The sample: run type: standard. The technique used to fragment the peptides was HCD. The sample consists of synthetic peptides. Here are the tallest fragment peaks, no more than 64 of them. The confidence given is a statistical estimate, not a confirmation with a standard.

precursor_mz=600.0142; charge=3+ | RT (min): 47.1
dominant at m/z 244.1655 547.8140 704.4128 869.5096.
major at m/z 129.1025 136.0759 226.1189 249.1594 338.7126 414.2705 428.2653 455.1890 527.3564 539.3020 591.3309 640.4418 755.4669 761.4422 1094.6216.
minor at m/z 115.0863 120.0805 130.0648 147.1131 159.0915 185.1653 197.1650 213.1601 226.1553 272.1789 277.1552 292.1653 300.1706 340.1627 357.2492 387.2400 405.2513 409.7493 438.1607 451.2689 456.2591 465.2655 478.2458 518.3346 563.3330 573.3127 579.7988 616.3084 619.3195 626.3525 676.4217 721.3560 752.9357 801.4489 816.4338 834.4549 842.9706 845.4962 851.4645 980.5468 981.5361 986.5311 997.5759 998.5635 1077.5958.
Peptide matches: {"LYKWIPQNDLLGLPK": "firm"}
Chemical formula: C87H136N20O21
Calculated mass: 1797.0189 Da
Error: +1.0 ppm
Share of listed intensity explained: 85%
Backbone bonds with an ion: 14 of 14
Residues whose order the peaks leave open: none
Peak annotations: y1-H2O (129.1025); imm Y (136.0759); y1 (147.1131); imm W (159.0915); int(PQ) (226.1189); y2-H2O (226.1553); y2 (244.1655); a2 (249.1594); b2 (277.1552); int(YK) (292.1653); int(WI) (300.1706); int(PQN) (340.1627); y3 (357.2492); b3-H2O (387.2400); b3 (405.2513); y4 (414.2705); int(KWI) (428.2653); int(PQND) (455.1890); b7-H2O^2 (456.2591); b7^2 (465.2655); int(YKW) (478.2458); y5 (527.3564); y10-NH3^2 (539.3020); y10^2 (547.8140); a4 (563.3330); b4-H2O (573.3127); b9^2 (579.7988); b4 (591.3309); y6 (640.4418); a5 (676.4217); b5 (704.4128); y13-NH3^2 (752.9357); y7 (755.4669); y13^2 (761.4422); y14-NH3^2 (834.4549); y14^2 (842.9706); y8 (869.5096); y9-NH3 (980.5468); y9 (997.5759); y10-NH3 (1077.5958); y10 (1094.6216)